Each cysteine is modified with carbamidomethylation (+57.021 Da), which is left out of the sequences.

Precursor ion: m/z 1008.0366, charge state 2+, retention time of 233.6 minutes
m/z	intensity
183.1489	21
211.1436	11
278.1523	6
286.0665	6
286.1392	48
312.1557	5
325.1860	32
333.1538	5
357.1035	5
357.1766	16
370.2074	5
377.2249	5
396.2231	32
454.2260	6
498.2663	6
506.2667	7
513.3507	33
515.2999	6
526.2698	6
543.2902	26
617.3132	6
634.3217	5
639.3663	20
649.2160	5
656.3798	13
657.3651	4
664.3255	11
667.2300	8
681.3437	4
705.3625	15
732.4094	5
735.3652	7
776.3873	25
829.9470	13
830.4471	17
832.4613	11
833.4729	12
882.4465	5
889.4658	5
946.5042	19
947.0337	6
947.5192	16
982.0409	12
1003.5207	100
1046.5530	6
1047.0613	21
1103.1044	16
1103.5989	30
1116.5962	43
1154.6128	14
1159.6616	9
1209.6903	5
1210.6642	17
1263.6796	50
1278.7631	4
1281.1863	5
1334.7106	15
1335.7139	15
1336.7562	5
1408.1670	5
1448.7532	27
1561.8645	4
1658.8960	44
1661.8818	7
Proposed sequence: GDLAPINAFIGGLAAQEVMK - 99%
Modified residues: none
Theoretical neutral mass: 2014.0557 Da
Precursor mass error: +1.4 ppm
Cleavages seen: 16 of 19
Source protein: Ubiquitin-like modifier-activating enzyme 1 (UBA1, P22314)
Position in protein: 392-411
Taxon: Homo sapiens
Residues the ladder does not order: G1-L3, M19-K20
Peak assignments:
y2 278.15
y3 377.22
y4 506.27
y5 634.32
y6 705.36
y7 776.39
y8 889.47
y9 946.50
y10 1003.52
y11 1116.60
y12 1263.68
y13 1334.71
y14 1448.75
y15 1561.86
y16 1658.90
y16++ 829.95
b3 286.14
b4 357.18
b5 454.23
b7 681.34
b7-NH3 664.33
b8-NH3 735.37
b9-NH3 882.45
int(PI-CO) 183.15
int(PI) 211.14
int(PIN) 325.19
int(NAF) 333.15
int(APIN) 396.22
int(PINAF) 543.29
int(PINAFI) 656.38
y16++ isotope 830.45
y13 isotope 1335.71

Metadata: Species of origin: Homo sapiens. Experimental condition: material: peripheral blood mononuclear cell nuclear extract; treatment: none (nuclear proteome); extract: nuclear extract, FASP digest; method: label-free, SAX fractionation; fraction: SAX pH 6. Fragmentation was carried out by HCD.